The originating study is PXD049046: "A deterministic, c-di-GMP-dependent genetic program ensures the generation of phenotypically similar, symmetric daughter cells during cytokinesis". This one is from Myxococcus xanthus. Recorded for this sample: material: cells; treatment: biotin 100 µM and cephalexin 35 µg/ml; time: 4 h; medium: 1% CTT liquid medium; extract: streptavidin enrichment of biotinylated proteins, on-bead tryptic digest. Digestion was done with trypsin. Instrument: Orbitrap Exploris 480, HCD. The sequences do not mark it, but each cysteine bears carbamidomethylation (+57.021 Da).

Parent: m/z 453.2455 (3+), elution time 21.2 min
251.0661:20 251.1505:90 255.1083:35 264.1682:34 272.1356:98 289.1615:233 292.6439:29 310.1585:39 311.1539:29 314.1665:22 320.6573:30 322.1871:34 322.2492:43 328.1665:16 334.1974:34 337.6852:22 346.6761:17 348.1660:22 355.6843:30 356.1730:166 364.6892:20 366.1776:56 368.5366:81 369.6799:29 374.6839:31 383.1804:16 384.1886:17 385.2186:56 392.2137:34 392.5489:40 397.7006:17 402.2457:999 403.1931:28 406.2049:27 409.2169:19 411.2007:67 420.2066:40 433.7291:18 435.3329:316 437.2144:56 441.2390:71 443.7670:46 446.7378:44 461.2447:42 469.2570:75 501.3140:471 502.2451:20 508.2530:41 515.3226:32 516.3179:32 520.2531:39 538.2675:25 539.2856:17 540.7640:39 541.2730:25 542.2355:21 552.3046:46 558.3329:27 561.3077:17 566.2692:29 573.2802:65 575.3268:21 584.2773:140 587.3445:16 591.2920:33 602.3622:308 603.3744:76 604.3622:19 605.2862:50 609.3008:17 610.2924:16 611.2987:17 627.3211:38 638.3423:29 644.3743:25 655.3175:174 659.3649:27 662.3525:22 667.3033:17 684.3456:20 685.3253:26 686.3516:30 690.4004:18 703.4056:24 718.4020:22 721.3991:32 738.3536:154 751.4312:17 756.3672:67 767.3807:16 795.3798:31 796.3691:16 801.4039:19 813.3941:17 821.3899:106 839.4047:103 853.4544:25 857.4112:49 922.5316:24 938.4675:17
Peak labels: 402.2457 = y3, 501.3140 = y4, 602.3622 = y5, 289.1615 = y2, 655.3175 = b6, 356.1730 = b3, 738.3536 = b7-H2O, 584.2773 = b5, 839.4047 = b8-H2O, 272.1356 = y2-NH3, 251.1505 = HL internal, 469.2570 = b4, 756.3672 = b7, 366.1776 = HLD internal, 385.2186 = y3-NH3, 437.2144 = AHLD internal, 857.4112 = b8, 420.2066 = b8-H2O++, 627.3211 = a6, 322.1871 = AHL internal, 292.6439 = b5++, 566.2692 = b5-H2O, 369.6799 = b7-H2O++, 703.4056 = y6, 561.3077 = y10-H2O++, 938.4675 = b9-H2O, 328.1665 = b6++
Sequence: FAHLDATTVLNR, probability 99%
PTMs: none; Theoretical neutral mass: 1356.7150 Da; Share of listed intensity explained: 58%; Bonds covered: 8 of 11; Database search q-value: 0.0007; Peptide ends: one end was not made by the enzyme; Order taken from the database: F1-H3, N11-R12